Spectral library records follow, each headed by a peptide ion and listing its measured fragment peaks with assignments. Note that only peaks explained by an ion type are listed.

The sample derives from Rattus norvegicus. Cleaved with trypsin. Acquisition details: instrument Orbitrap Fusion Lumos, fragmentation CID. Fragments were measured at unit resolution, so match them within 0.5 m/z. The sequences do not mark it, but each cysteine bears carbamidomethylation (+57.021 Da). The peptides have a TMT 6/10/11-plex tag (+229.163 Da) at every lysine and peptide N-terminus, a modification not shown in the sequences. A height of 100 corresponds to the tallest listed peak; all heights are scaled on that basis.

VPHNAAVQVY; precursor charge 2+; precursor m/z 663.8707
329.22 3 b1
374.68 4 b5(2+)
391.18 3 y3-H2O
409.19 3 y3
410.25 11 b6(2+)
459.74 16 b7(2+)
523.83 86 b8(2+)
563.29 3 b3
573.33 100 b9(2+)
655.10 9 prec-H2O(2+)
677.42 1 b4
748.35 5 b5
819.50 7 b6
918.52 22 b7
998.53 4 y9
1046.60 2 b8
Confidence: 0.99

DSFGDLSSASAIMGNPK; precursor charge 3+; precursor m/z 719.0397
473.31 76 y2
474.35 12 y2+i
546.48 9 b9-H2O(2+)
555.39 12 b9(2+)
587.37 15 y3
589.96 10 b10-H2O(2+)
625.44 51 b11-H2O(2+)
634.49 17 b11(2+)
644.37 38 y4
645.32 11 y4+i
646.58 15 y11(2+)
691.03 100 b12(2+)
703.32 8 y12(2+)
756.61 47 b13(2+)
775.50 16 y5
776.44 8 y5+i
785.09 35 b14(2+)
841.95 18 b15(2+)
864.45 9 b6
888.54 6 y6
1109.55 6 b9
1267.68 6 b11
Confidence: 0.99